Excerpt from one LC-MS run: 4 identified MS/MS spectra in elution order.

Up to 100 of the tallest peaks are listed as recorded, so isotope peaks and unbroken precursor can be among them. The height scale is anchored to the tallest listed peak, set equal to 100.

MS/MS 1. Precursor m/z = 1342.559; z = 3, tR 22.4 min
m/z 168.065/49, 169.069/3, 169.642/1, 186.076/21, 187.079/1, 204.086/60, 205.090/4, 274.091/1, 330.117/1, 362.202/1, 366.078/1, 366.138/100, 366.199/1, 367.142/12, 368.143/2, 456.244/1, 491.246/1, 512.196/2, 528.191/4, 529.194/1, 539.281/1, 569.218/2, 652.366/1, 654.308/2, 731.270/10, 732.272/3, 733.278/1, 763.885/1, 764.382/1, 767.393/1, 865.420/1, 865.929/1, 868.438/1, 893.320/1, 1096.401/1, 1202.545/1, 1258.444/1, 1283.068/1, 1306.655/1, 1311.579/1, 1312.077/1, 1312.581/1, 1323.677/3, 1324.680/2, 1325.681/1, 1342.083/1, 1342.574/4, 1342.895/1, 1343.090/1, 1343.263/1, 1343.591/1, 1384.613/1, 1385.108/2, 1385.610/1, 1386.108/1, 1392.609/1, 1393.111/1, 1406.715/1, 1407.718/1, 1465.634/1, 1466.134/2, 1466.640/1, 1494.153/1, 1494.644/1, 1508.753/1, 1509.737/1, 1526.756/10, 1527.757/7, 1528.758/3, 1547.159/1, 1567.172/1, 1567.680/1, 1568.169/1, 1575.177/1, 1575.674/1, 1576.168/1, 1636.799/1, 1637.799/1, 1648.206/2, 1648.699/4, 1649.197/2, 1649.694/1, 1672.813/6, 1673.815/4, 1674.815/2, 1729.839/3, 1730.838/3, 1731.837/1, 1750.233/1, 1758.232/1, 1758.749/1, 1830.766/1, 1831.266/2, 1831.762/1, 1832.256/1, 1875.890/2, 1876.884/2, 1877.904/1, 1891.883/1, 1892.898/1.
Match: IVN(HexNAc7Hex7Fuc1)ETLYENTK, 0.90
Annotation:
366.14	oxonium HexHexNAc
204.09	oxonium HexNAc
168.07	oxonium HexNAc-2H2O
186.08	oxonium HexNAc-H2O
367.14	oxonium HexHexNAc iso1
1526.76	Y1
1527.76	Y1 iso1
1672.81	Y1+Fuc
1673.82	Y1+Fuc iso1
205.09	oxonium HexNAc iso1
528.19	oxonium Hex2HexNAc
169.07	oxonium HexNAc-2H2O iso1
1323.68	Y0
1729.84	Y2
1730.84	Y2 iso1
1528.76	Y1 iso2
1324.68	Y0 iso1
654.31	y5
1875.89	Y2+Fuc
512.20	oxonium HexHexNAcFuc
1674.82	Y1+Fuc iso2
368.14	oxonium HexHexNAc iso2
1876.88	Y2+Fuc iso1
187.08	oxonium HexNAc-H2O iso1
868.44	y7
1731.84	Y2 iso2
529.19	oxonium Hex2HexNAc iso1
1325.68	Y0 iso2

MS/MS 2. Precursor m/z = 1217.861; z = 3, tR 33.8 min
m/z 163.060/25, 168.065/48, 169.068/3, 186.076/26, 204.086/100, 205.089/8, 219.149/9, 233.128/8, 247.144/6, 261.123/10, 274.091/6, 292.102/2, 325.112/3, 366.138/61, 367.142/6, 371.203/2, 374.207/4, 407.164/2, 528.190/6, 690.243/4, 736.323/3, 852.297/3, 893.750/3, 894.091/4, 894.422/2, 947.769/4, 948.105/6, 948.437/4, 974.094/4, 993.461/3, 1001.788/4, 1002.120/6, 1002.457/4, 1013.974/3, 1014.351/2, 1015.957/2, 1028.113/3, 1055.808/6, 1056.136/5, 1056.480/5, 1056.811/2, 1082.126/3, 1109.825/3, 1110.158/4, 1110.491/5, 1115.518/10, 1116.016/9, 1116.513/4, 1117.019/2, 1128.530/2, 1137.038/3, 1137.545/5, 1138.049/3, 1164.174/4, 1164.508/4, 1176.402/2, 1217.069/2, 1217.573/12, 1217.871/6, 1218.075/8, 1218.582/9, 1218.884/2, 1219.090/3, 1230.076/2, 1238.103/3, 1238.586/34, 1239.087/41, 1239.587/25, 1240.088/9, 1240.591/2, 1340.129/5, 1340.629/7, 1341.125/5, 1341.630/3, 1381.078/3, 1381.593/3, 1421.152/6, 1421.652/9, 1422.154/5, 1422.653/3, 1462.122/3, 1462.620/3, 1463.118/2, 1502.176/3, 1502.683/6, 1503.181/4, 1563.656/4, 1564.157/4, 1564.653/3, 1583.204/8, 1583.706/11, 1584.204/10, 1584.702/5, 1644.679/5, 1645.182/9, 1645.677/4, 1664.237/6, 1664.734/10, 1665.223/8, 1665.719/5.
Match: VFPYISVM(ox)VNNGSLSYDHSK with an N-glycan of about 1378 Da, composition not settled, 0.90
Annotation:
204.09	oxonium HexNAc
366.14	oxonium HexHexNAc
168.07	oxonium HexNAc-2H2O
1239.09	Y1++ iso1
1238.59	Y1++
186.08	oxonium HexNAc-H2O
1239.59	Y1++ iso2
1583.71	Y5++ iso1
1584.20	Y5++ iso2
261.12	internal PY
1240.09	Y1++ iso3
1421.65	Y3++ iso1
219.15	a2
233.13	internal PY-CO
1583.20	Y5++
205.09	oxonium HexNAc iso1
1340.63	Y2++ iso1
1421.15	Y3++
528.19	oxonium Hex2HexNAc
1502.68	Y4++ iso1
367.14	oxonium HexHexNAc iso1
948.11	Y3+++ iso1
1002.12	Y4+++ iso1
247.14	b2
1055.81	Y5+++
1137.55	Y0++ iso1
1056.14	Y5+++ iso1
1584.70	Y5++ iso3
1340.13	Y2++
1341.13	Y2++ iso2
1422.15	Y3++ iso2
1056.48	Y5+++ iso2
948.44	Y3+++ iso2
1503.18	Y4++ iso2
1002.46	Y4+++ iso2
1001.79	Y4+++
947.77	Y3+++
374.21	internal PYI
894.09	Y2+++ iso1
736.32	y6
1422.65	Y3++ iso3
1013.97	y18++
1137.04	Y0++
169.07	oxonium HexNAc-2H2O iso1
993.46	y9
1341.63	Y2++ iso3
1138.05	Y0++ iso2
1502.18	Y4++
893.75	Y2+++
371.20	y3
894.42	Y2+++ iso2
1056.81	Y5+++ iso3

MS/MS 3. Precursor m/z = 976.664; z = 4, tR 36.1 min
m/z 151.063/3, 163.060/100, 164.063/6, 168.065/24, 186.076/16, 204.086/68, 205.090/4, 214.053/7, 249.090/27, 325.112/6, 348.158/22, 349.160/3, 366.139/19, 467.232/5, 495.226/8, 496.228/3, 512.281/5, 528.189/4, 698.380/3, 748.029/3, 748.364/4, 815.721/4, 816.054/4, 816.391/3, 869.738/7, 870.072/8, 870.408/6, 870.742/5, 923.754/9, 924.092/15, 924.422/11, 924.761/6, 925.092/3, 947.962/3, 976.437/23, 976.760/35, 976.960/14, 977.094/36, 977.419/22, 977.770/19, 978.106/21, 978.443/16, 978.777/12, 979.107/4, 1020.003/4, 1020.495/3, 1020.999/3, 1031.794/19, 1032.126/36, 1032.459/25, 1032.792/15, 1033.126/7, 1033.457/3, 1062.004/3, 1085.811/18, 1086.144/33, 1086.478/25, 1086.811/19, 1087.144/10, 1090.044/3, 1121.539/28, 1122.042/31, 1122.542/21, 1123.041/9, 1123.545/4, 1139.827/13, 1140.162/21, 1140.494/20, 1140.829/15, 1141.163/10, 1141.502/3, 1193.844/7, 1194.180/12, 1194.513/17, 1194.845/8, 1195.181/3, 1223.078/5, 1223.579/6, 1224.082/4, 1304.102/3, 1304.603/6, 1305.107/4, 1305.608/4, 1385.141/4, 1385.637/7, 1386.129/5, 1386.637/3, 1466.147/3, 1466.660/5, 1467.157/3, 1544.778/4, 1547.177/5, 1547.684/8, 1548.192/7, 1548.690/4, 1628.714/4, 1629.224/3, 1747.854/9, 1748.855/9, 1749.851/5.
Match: TM(ox)VFPVMYLNESVHIDK plus an N-glycan near 1865 Da; its composition is open, 0.90
Annotation:
204.09	oxonium HexNAc
1122.04	Y1++ iso1
1121.54	Y1++
249.09	b2
168.07	oxonium HexNAc-2H2O
348.16	b3
1122.54	Y1++ iso2
366.14	oxonium HexHexNAc
186.08	oxonium HexNAc-H2O
924.09	Y4+++ iso1
924.42	Y4+++ iso2
923.75	Y4+++
1123.04	Y1++ iso3
495.23	b4
870.07	Y3+++ iso1
1385.64	Y4++ iso1
869.74	Y3+++
1223.58	Y2++ iso1
1304.60	Y3++ iso1
870.41	Y3+++ iso2
924.76	Y4+++ iso3
1386.13	Y4++ iso2
1223.08	Y2++
1466.66	Y5++ iso1
467.23	a4
512.28	y4
870.74	Y3+++ iso3
1305.11	Y3++ iso2
815.72	Y2+++
816.05	Y2+++ iso1
205.09	oxonium HexNAc iso1
1385.14	Y4++
748.36	Y1+++ iso1
528.19	oxonium Hex2HexNAc
1020.00	Y0++
1224.08	Y2++ iso2
1305.61	Y3++ iso3
1544.78	y13
1386.64	Y4++ iso3
1466.15	Y5++
748.03	Y1+++
1467.16	Y5++ iso2
1304.10	Y3++
816.39	Y2+++ iso2
349.16	b3 iso1
496.23	b4 iso1
698.38	y6

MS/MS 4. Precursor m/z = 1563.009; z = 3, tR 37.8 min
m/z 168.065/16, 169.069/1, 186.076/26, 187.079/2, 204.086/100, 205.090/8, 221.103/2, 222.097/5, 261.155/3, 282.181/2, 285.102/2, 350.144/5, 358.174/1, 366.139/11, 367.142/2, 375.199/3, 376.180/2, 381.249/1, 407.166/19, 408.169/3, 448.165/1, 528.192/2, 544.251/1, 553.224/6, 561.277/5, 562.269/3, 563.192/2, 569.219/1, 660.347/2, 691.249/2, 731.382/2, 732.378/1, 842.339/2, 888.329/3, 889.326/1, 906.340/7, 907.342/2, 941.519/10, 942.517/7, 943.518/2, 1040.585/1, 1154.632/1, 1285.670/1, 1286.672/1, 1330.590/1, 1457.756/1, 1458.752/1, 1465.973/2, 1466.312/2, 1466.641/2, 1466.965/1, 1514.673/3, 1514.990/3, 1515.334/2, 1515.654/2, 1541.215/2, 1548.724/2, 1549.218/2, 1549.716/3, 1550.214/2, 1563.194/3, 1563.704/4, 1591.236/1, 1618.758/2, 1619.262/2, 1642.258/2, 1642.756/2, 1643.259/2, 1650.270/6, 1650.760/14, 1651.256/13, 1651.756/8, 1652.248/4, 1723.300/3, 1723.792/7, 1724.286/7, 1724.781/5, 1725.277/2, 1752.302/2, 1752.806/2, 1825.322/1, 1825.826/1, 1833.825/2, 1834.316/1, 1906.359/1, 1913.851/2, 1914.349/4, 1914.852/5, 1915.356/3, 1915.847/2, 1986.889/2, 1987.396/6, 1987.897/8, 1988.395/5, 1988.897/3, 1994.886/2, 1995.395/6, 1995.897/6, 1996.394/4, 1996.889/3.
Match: M(ox)HYDQSQPPYYNVTAMNVPIAVWNGGK carrying about 1591 Da of N-glycan of unsettled composition, 0.90
Annotation:
204.09	oxonium HexNAc
186.08	oxonium HexNAc-H2O
168.07	oxonium HexNAc-2H2O
1650.76	Y1++ iso1
1651.26	Y1++ iso2
366.14	oxonium HexHexNAc
941.52	y9
1651.76	Y1++ iso3
205.09	oxonium HexNAc iso1
1724.29	Y1+Fuc++ iso2
1723.79	Y1+Fuc++ iso1
906.34	b7
942.52	y9 iso1
1650.27	Y1++
1995.40	Y5++ iso1
1995.90	Y5++ iso2
1914.85	Y4++ iso2
561.28	y5
1724.78	Y1+Fuc++ iso3
1996.39	Y5++ iso3
1914.35	Y4++ iso1
1723.30	Y1+Fuc++
261.16	y3
375.20	y4
1549.72	Y0++ iso2
888.33	b7-H2O
1915.36	Y4++ iso3
907.34	b7 iso1
731.38	y7
528.19	oxonium Hex2HexNAc
1549.22	Y0++ iso1
282.18	internal PIA
285.10	b2
221.10	b2-CH4SO
1994.89	Y5++
660.35	y6
691.25	b5
367.14	oxonium HexHexNAc iso1
187.08	oxonium HexNAc-H2O iso1
842.34	b7-CH4SO
943.52	y9 iso2
1913.85	Y4++
563.19	b4
1550.21	Y0++ iso3
1548.72	Y0++
381.25	internal VPIA
1457.76	y14
448.17	b3
169.07	oxonium HexNAc-2H2O iso1
358.17	y4-NH3
1285.67	y12
1154.63	y11
1286.67	y12 iso1
1458.75	y14 iso1
1040.59	y10
889.33	b7-H2O iso1
544.25	y5-NH3

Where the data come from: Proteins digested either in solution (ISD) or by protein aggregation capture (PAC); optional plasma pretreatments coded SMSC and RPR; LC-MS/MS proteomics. Enzymatic digestion was performed using trypsin. Frag. method: HCD.